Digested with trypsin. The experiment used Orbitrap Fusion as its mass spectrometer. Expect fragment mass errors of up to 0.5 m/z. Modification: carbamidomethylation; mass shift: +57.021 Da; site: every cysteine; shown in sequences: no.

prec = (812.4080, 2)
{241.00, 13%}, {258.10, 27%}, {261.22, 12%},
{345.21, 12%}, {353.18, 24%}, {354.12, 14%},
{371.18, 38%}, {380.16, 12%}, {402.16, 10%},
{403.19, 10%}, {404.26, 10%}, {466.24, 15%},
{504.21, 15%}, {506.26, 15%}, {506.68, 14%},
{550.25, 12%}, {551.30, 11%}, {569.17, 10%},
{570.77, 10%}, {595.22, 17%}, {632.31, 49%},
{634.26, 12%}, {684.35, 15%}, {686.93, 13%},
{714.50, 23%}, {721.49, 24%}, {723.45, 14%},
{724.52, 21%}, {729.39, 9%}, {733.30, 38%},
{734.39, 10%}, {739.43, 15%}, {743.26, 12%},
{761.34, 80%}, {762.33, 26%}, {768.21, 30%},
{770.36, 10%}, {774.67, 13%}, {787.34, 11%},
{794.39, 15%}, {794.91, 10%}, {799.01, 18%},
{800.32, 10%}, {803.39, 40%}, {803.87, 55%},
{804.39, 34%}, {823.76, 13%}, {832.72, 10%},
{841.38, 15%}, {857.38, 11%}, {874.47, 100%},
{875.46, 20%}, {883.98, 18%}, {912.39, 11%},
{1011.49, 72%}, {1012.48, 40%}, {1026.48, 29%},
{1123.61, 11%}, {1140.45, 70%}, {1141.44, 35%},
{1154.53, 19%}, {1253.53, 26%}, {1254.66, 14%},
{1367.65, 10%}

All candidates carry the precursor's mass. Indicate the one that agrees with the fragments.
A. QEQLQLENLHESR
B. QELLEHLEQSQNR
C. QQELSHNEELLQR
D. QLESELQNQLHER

B - QELLEHLEQSQNR. Matching the b and y ions to the spectrum gives 3 for A, 12 for B, 4 for C and 2 for D.

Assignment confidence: confident
Fragment assignments: y4 (504.21), y5 +Q (632.31), y6 +E (761.34), y7 +L (874.47), y8 +H (1011.49), y8^2+ (506.26), y9 +E (1140.45), y9^2+ (570.77), y10 +L (1253.53), b2 +QE (258.10), b3 +L (371.18), y7-NH3 (857.38), b2-NH3 (241.00), b3-H2O (353.18), b4-H2O (466.24), b5-H2O (595.22), b6-NH3 (733.30), parent-H2O^2+ (803.87), b6-NH3 iso1 (734.39), y6 iso1 (762.33), y7 iso1 (875.46), y8 iso1 (1012.48), y9 iso1 (1141.44), y10 iso1 (1254.66)